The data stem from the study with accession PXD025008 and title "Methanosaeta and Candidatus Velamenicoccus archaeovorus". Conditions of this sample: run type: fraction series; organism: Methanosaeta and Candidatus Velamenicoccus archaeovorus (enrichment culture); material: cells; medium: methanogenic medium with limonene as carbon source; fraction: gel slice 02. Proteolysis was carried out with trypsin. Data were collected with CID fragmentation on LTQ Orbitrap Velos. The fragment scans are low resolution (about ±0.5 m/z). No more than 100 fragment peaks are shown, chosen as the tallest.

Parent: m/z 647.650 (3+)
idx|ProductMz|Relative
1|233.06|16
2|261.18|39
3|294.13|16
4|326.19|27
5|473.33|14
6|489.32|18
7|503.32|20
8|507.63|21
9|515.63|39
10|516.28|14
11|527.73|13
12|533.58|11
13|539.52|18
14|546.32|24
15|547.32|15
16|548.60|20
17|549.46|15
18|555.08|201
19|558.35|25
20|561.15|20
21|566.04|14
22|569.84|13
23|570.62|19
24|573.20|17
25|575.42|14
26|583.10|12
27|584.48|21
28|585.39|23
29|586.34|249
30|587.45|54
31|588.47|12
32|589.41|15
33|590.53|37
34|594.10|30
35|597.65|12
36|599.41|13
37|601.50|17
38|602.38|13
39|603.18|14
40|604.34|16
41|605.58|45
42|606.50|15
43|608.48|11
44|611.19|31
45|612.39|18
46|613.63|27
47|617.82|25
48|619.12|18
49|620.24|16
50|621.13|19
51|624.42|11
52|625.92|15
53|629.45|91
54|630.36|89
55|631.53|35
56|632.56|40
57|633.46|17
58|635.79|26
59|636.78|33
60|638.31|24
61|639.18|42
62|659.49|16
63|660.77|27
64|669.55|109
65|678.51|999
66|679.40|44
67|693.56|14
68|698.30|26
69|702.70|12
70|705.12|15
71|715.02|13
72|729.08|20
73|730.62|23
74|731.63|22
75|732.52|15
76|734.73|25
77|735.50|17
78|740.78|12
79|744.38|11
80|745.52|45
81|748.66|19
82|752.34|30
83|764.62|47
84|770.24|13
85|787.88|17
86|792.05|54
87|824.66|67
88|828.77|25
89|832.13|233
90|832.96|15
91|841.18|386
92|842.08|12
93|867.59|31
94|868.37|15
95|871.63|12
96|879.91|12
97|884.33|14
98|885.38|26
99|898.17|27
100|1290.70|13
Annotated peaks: y5++ at 326.19 | y6 +T at 752.34 | y7 +D at 867.59 | y10++ +DEM(ox) at 629.45 | y11++ +P at 678.51 | y14++ +PDI at 841.18 | b2 +FL at 261.18 | b5 +PDI at 586.34 | y11-H2O++ at 669.55 | y14-H2O++ at 832.13 | b5 13C at 587.45
Putative peptide: FLPDIPDEM(ox)DTPFIFK - 99%
Modified residues: oxidation on M9; Theoretical neutral mass: 1939.9278 Da; Matched intensity: 51%; Bond coverage: 6 of 15; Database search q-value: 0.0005; Neutral mass: 1939.928 Da; Order not fixed by the main ion series: F1-L2, P3-I5, D7-M9, P12-K16